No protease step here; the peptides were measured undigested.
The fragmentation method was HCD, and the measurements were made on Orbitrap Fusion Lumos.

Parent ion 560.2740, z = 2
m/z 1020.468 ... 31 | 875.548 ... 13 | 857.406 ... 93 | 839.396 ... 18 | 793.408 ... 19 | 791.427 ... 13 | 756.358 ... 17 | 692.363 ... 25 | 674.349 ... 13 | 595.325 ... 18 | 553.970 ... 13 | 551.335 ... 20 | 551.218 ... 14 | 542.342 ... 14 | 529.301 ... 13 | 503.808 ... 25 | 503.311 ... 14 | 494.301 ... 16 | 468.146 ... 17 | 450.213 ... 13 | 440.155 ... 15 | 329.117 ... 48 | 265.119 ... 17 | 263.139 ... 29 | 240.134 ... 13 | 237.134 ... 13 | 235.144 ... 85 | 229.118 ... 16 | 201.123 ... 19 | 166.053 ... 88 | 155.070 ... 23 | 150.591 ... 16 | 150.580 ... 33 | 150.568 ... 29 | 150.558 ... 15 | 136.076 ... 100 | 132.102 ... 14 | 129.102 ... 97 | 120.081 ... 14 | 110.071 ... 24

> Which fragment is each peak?
| m/z | ion |
|---|---|
| 166.05 | y(1) +M[+15.9949] |
| 329.12 | y(2) +Y |
| 756.36 | y(6) |
| 857.41 | y(7) +T |
| 1020.47 | y(8) +Y |
| 263.14 | b(2) +VY |
| 791.43 | b(7) |
| 265.12 | y(2)-CH4SO |
| 692.36 | y(6)-CH4SO |
| 793.41 | y(7)-CH4SO |
| 839.40 | y(7)-H2O |
| 235.14 | a(2) |
| 136.08 | imm. Y |

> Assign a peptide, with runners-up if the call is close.
VYTKVAEYM[+15.9949] (0.99)

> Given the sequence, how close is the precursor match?
Calc. m/z 560.2732, error +1.5 ppm.

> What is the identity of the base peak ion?
The identity of the m/z 136.076 peak is imm. Y: the immonium ion of tyrosine.

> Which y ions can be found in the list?
y1, y2, y6, y7 and y8.

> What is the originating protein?
Plasma kallikrein (KLKB1, P03952), residues 610 to 618.